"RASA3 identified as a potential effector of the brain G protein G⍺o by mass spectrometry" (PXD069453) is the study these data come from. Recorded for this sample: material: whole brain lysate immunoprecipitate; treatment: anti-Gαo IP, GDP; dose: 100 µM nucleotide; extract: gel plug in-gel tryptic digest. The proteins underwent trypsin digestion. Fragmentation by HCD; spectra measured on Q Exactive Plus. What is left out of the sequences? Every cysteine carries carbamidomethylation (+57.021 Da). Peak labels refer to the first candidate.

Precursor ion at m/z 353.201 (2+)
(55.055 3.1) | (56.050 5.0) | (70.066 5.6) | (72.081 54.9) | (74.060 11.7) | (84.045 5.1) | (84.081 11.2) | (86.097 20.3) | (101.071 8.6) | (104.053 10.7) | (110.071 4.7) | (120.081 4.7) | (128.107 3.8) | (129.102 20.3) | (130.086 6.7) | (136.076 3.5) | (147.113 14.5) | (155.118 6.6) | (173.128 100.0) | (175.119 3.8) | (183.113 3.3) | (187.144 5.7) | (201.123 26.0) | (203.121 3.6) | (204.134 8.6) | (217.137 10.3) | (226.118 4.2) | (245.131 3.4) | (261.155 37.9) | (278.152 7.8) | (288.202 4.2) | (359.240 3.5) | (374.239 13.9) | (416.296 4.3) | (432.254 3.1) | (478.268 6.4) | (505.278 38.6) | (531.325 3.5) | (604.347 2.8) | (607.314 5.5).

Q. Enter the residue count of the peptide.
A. 7 amino acid residues.

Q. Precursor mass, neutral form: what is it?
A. The expression (m/z − 1.00728) × 2 evaluates to 704.387 Da.

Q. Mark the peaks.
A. y1 +K at 147.11; y2 +G at 204.13; y3 +G at 261.16; y4 +I at 374.24; y5 +M at 505.28; y6 +V at 604.35; b2 +TV at 201.12; y1-H2O at 129.10; y1-NH3 at 130.09; b2-H2O at 183.11; a1 at 74.06; a2 at 173.13; int. MI-CO at 217.14; int. MI at 245.13; imm. V at 72.08; imm. K-NH3 at 84.08; imm. L/I at 86.10; imm. M at 104.05

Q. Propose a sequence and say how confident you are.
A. TVMIGGK
Confidence in the match: almost certain

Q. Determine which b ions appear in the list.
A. b2.

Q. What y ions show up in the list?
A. y1, y2, y3, y4, y5 and y6.